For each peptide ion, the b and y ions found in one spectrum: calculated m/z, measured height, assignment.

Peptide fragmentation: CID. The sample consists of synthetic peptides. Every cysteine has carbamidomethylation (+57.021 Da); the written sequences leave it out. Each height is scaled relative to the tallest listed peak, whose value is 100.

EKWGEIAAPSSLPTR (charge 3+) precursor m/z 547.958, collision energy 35
187.113 1 = y3++
258.145 1 = b2
373.219 18 = y3
379.214 100 = y7++
407.708 2 = b7++
414.732 12 = y8++
443.227 18 = b8++
444.224 9 = b3
450.251 1 = y9++
486.303 6 = y4
491.753 2 = b9++
501.246 5 = b4
506.793 1 = y10++
535.269 2 = b10++
573.336 7 = y5
578.785 3 = b11++
630.288 1 = b5
635.327 8 = b12++
660.367 6 = y6
683.854 1 = b13++
692.865 4 = y13++
743.372 2 = b6
756.912 1 = y14++
757.420 51 = y7
814.409 6 = b7
828.457 3 = y8
885.446 29 = b8

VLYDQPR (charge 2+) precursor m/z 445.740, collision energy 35
213.160 32 = b2
272.172 5 = y2
339.664 8 = y5++
376.223 4 = b3
396.206 4 = y6++
400.230 5 = y3
491.250 3 = b4
515.257 12 = y4
619.309 3 = b5
678.321 100 = y5
791.405 4 = y6

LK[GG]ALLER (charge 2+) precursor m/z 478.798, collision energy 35
175.119 5 = y1
270.679 20 = b4++
304.162 8 = y2
356.229 14 = b2
417.246 14 = y3
422.256 25 = y6++
427.266 11 = b3
530.330 19 = y4
540.350 5 = b4
601.367 100 = y5
653.434 4 = b5
782.477 4 = b6
843.505 4 = y6

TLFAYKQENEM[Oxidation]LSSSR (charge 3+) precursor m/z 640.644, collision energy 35
215.139 6 = b2
349.183 3 = y3
362.207 3 = b3
433.245 2 = b4
436.215 6 = y4
470.214 1 = y8++
549.299 5 = y5
596.308 3 = b5
598.764 3 = y10++
612.798 4 = b10++
662.812 6 = y11++
686.316 5 = b11++
696.334 3 = y6
742.858 4 = b12++
744.343 15 = y12++
779.862 21 = y13++
786.374 3 = b13++
825.377 1 = y7
829.890 1 = b14++
853.396 100 = y14++

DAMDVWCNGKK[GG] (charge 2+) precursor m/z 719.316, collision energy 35
261.156 15 = y1
318.112 8 = b3
389.251 16 = y2
433.139 85 = b4
446.272 14 = y3
453.716 5 = y6++
503.250 5 = y7++
532.207 27 = b5
560.315 26 = y4
589.242 3 = b10++
626.284 24 = y9++
661.803 43 = y10++
878.317 8 = b7
906.425 100 = y6
992.360 3 = b8
1005.493 21 = y7
1049.381 2 = b9
1120.520 11 = y8
1177.476 7 = b10

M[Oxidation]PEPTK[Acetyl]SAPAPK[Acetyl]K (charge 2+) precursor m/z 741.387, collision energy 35
245.095 8 = b2
317.218 5 = y2
327.203 3 = y6++
371.676 2 = b6++
374.138 21 = b3
414.271 93 = y3
415.192 16 = b7++
450.710 1 = b8++
455.771 3 = y8++
485.308 6 = y4
499.237 3 = b9++
506.295 3 = y9++
534.755 1 = b10++
554.822 37 = y10++
572.238 4 = b5
582.361 67 = y5
583.282 14 = b11++
619.343 14 = y11++
653.398 20 = y6
667.869 8 = y12++
668.334 8 = b12++
829.376 5 = b7
900.413 17 = b8
910.536 10 = y8
997.466 4 = b9
1011.583 8 = y9
1068.503 36 = b10
1108.636 100 = y10
1237.679 10 = y11
1334.731 3 = y12
1335.661 7 = b12

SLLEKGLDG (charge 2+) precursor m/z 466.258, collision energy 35
191.066 6 = y2
201.123 37 = b2
314.207 10 = b3
361.172 2 = y4
366.200 22 = y7++
422.742 6 = y8++
428.742 41 = b8++
443.250 9 = b4
489.267 6 = y5
571.345 2 = b5
618.309 28 = y6
731.393 100 = y7
741.451 13 = b7

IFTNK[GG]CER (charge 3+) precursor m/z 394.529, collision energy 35
175.119 2 = y1
232.600 23 = y3++
261.160 15 = b2
304.162 4 = y2
353.669 4 = y4++
359.698 3 = b5++
362.207 1 = b3
410.690 3 = y5++
461.214 100 = y6++
464.192 9 = y3
534.748 61 = y7++
706.330 1 = y4